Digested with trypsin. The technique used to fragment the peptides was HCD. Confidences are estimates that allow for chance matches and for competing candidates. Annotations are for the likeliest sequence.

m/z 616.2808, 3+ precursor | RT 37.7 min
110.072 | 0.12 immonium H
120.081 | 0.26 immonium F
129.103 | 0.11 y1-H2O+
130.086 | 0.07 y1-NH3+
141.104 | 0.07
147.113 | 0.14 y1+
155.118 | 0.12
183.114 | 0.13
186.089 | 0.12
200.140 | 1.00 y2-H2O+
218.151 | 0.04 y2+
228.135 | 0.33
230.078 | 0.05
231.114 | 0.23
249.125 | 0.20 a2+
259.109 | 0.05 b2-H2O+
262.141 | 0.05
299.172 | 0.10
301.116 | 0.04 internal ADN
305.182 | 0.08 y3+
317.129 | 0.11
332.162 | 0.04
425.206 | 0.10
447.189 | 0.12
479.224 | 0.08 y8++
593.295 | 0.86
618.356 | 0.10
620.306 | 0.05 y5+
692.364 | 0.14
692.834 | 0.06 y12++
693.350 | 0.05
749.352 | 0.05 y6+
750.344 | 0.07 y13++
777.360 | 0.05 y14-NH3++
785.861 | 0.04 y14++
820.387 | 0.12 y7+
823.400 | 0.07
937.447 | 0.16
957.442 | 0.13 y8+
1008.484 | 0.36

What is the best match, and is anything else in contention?
1) EFADNAELHAEWESAK - 99%

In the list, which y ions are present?
y1, y2, y3, y5, y6, y7, y8, y12, y13 and y14.

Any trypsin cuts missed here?
There are none.

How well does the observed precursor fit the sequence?
Calculation gives m/z 616.2796, hence an error of +2.0 ppm.